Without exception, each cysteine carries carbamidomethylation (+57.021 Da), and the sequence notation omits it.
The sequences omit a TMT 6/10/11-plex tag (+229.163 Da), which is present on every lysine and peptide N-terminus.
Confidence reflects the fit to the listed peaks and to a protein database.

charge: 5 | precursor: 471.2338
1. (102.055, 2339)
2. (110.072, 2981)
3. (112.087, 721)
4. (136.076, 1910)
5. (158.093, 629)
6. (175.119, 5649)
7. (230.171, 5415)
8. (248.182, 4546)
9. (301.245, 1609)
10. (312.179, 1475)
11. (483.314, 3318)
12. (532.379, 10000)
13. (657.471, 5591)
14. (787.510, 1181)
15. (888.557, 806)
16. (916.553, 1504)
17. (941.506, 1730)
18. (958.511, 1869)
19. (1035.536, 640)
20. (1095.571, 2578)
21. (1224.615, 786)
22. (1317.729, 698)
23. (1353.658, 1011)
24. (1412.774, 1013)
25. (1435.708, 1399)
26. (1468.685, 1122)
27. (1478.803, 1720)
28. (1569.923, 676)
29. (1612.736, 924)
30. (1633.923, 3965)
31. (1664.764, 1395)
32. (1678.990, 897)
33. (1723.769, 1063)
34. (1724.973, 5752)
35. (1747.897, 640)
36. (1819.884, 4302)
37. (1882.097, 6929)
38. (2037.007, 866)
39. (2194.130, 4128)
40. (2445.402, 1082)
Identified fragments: y1 +R at 175.119 | y2 +H at 312.179 | y5 +CKE at 958.511 | y6 +H at 1095.571 | y7 +E at 1224.615 | y8 +E at 1353.658 | y9 +D at 1468.685 | y11 +GS at 1612.736 | b3 +VPG at 483.314 | y1-NH3 at 158.093 | y12-NH3 at 1723.769 | a1 at 301.245 | immonium E at 102.055 | immonium H at 110.072 | immonium R-NH3 at 112.087 | tag ion at 230.171
Candidates, best first:
* VPGEQGSDEEHCKEHR [99%]
PTMs: only the fixed ones
Formula: C91[13C]8H156N28[15N]2O34S
Error: -0.2 ppm
Backbone bonds with an ion: 9 of 15
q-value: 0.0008
Source protein: Protein timeless homolog (TIMELESS, Q9UNS1)
Neutral mass: 2351.133 Da
Order not fixed by the main ion series: V1-G3, E4-Q5, G6-S7, C12-E14

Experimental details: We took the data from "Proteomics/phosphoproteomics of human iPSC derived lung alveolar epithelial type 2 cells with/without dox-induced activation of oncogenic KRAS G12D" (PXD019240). The sample was obtained from Homo sapiens. Proteolysis was carried out with trypsin. Instrument = Q Exactive HF-X. Note that fragments of known charge are reported as if singly charged.